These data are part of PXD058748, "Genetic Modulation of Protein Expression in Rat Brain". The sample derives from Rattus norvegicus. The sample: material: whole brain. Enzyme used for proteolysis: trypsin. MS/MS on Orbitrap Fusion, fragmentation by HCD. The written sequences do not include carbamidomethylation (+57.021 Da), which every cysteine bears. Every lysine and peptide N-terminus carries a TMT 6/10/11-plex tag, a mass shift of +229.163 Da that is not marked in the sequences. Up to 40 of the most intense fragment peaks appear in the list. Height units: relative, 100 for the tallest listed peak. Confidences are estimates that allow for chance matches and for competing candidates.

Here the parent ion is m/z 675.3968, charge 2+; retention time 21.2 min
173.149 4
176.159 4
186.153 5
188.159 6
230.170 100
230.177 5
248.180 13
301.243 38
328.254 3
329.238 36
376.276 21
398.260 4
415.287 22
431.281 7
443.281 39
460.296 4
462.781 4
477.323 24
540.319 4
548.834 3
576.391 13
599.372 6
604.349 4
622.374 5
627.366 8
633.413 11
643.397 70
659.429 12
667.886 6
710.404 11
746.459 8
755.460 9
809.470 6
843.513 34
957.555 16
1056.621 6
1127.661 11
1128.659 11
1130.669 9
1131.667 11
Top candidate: VNPSM[+15.9949]VTK
Match probability: 99%
Modifications: oxidation on M5
Mass error: +0.0 ppm
Explained intensity: 77%
Bond coverage: 6 of 7
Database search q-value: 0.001
Fragment ions: 376.276: y1 | 477.323: y2 | 576.391: y3 | 329.238: b1 | 443.281: b2 | 627.366: b4 | 460.296: y2-NH3 | 659.429: y4-CH4SO | 746.459: y5-CH4SO | 843.513: y6-CH4SO | 957.555: y7-CH4SO | 710.404: b5-CH4SO | 809.470: b6-CH4SO | 301.243: a1 | 415.287: a2 | 599.372: a4 | 643.397: prec-CH4SO²⁺ | 230.170: tag ion